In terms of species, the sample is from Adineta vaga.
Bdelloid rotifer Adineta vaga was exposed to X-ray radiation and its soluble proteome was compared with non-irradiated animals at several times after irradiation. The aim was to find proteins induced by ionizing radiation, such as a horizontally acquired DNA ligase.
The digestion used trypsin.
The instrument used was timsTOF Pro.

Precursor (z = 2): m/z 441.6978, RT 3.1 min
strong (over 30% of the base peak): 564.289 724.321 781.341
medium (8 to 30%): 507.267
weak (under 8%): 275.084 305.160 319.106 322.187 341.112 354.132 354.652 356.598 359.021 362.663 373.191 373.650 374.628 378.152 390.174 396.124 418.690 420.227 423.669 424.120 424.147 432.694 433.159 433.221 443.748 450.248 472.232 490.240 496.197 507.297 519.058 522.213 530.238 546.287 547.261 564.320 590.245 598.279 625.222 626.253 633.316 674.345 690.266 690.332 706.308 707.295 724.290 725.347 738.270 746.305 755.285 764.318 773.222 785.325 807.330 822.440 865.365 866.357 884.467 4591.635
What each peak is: y2 +FR (322.19); y3 +Q (450.25); y4 +G (507.27); y5 +G (564.29); y6 +C[Carbamidomethyl] (724.32); y6²⁺ (362.66); y7 +G (781.34); b3 +TGC[Carbamidomethyl] (319.11); y2-NH3 (305.16); y3-NH3 (433.22); y4-NH3 (490.24); y5-NH3 (547.26); y6-NH3 (707.30); y7-NH3 (764.32); b7-H2O (690.27); precursor-H2O²⁺ (432.69); int. GGQF (390.17)
Interpretation: TGC[Carbamidomethyl]GGQFR 0.99
Formula: C35H55N13O12S
Calculated monoisotopic mass: 881.3814 Da
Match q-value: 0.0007
Observed mass: 881.381 Da